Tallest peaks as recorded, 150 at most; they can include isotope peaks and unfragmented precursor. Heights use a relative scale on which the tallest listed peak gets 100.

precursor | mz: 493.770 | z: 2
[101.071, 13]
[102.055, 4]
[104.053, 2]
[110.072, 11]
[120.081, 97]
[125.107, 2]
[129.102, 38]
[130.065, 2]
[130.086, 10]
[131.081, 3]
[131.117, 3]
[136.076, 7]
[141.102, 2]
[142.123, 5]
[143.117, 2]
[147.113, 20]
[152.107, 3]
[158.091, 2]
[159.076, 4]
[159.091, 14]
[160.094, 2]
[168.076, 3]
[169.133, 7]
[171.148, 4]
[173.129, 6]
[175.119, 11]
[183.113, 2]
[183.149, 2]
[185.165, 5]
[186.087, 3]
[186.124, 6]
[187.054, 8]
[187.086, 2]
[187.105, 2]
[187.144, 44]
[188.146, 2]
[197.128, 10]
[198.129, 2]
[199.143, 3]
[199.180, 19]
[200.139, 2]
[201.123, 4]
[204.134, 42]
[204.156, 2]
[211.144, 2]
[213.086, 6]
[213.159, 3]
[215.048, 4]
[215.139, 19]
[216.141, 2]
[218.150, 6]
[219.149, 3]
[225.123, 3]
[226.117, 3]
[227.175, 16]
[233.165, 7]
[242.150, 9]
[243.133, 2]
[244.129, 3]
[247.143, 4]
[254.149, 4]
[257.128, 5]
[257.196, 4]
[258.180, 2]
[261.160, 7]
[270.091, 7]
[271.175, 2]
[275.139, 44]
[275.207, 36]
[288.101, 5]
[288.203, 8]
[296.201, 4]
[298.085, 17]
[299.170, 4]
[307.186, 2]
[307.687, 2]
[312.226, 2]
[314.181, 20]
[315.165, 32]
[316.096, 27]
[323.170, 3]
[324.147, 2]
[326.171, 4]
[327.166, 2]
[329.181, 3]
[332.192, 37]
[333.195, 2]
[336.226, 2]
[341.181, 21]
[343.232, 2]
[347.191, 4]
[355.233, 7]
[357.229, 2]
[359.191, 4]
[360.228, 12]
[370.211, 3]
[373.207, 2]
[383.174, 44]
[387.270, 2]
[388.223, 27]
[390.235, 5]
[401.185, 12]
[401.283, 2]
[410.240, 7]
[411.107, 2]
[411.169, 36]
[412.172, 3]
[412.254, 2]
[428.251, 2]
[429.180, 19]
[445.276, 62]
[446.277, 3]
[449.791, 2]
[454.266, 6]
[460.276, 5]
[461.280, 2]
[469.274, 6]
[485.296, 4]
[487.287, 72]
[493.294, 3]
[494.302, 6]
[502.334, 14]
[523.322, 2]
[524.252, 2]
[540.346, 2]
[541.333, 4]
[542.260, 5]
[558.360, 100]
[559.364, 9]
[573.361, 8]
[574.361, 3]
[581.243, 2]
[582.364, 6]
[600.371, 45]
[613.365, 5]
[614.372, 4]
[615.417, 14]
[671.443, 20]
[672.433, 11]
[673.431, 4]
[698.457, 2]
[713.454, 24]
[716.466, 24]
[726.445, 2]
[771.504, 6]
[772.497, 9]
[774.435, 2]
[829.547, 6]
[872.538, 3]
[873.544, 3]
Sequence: C(+39.99)ATILLQGK (confidence 75%)
Ion assignments: 101.071 is imm(Q); 129.102 is y1-H2O; 130.086 is y1-NH3; 147.113 is y1; 186.124 is y2-H2O; 187.054 is a2; 187.105 is y2-NH3; 204.134 is y2; 215.048 is b2; 288.101 is a3; 298.085 is b3-H2O; 299.170 is internal LQG; 314.181 is y3-H2O; 315.165 is y3-NH3; 316.096 is b3; 332.192 is y3; 333.195 is y3 iso1; 336.226 is y6++; 355.233 is internal LLQ; 401.185 is a4; 411.169 is b4-H2O; 412.172 is b4-H2O iso1; 412.254 is internal LLQG; 428.251 is y4-NH3; 429.180 is b4; 445.276 is y4; 446.277 is y4 iso1; 524.252 is b5-H2O; 541.333 is y5-NH3; 542.260 is b5; 558.360 is y5; 559.364 is y5 iso1; 671.443 is y6; 772.497 is y7

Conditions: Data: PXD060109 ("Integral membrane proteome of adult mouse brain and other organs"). Sample origin: Mus musculus. The proteins were cleaved with trypsin.